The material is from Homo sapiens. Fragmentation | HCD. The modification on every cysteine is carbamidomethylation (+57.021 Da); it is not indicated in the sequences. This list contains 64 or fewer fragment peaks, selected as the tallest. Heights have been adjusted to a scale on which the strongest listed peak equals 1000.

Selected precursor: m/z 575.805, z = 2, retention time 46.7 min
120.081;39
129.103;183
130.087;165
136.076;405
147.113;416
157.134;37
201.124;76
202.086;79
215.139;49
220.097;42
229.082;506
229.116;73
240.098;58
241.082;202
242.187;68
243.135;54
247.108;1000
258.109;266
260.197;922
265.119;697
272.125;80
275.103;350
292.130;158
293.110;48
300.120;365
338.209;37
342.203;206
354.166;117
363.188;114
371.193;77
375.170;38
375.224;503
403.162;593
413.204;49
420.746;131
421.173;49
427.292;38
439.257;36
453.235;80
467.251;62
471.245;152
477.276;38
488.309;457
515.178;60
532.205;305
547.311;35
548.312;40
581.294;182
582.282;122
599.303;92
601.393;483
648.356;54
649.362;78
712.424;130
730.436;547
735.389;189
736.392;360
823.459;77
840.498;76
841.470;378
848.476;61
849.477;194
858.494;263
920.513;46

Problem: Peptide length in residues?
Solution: Residue count: 9.

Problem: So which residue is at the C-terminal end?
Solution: Lysine, symbol K.

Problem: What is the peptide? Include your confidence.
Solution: EYQQ(+0.98)LLDIK 99%

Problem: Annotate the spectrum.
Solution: {"y(2)": 260.197, "a(2)": 265.119, "b(3)-18": 403.162, "y(6)": 730.436, "y(3)": 375.224, "y(5)": 601.393, "y(4)": 488.309, "y(1)": 147.113, "immonium Y": 136.076, "y(7)-17": 841.470, "b(2)-18": 275.103, "b(4)-18": 532.205, "int QQ(+0.98)": 258.109, "y(7)": 858.494, "int LLD": 342.203, "y(1)-18": 129.103, "y(1)-17": 130.087, "int YQ": 292.130, "int Q(+0.98)LLD": 471.245, "y(7)-18(2+)": 420.746, "y(6)-18": 712.424, "int QQ(+0.98)L": 371.193, "y(2)-18": 242.187, "int Q(+0.98)L": 243.135, "int Q(+0.98)L-28": 215.139, "b(3)": 421.173, "b(2)": 293.110}